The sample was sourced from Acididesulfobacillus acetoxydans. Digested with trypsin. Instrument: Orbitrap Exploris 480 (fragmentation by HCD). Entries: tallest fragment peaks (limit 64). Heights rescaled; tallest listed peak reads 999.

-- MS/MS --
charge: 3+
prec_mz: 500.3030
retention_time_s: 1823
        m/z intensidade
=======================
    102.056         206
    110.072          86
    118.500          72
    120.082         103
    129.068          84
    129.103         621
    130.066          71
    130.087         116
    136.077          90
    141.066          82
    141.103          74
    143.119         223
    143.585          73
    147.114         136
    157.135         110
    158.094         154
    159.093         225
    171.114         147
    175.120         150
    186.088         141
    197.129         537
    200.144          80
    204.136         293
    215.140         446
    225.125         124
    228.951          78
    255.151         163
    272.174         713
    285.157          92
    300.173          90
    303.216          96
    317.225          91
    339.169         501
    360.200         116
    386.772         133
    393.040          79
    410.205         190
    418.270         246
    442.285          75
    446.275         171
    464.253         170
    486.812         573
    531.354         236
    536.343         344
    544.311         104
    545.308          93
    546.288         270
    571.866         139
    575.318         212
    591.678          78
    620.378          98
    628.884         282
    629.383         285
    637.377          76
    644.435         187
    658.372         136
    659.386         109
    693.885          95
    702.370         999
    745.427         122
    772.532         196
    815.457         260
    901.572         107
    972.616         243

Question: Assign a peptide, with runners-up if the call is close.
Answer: ELNAVAEKLITLGK
Assignment confidence: 99%

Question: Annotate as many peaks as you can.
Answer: a1 102.056 | y1-H2O 129.103 | y1-NH3 130.087 | y1 147.114 | y2 204.136 | a2 215.140 | b2-H2O 225.125 | int(NAV) 285.157 | y3 317.225 | b3-H2O 339.169 | y7²⁺ 386.772 | b4-H2O 410.205 | y4 418.270 | y8-H2O²⁺ 442.285 | y9²⁺ 486.812 | y5 531.354 | y10²⁺ 536.343 | y11²⁺ 571.866 | y12-NH3²⁺ 620.378 | y12²⁺ 628.884 | y12²⁺+i 629.383 | y6 644.435 | y7 772.532 | y8 901.572 | y9 972.616

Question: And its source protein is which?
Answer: Large ribosomal subunit protein bL17 (rplQ, A0A8S0W6V1), residues 39 to 52.

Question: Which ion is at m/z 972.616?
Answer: mz=972.616; ion=y9; description=the last 9 residues (AEKLITLGK), charge 1+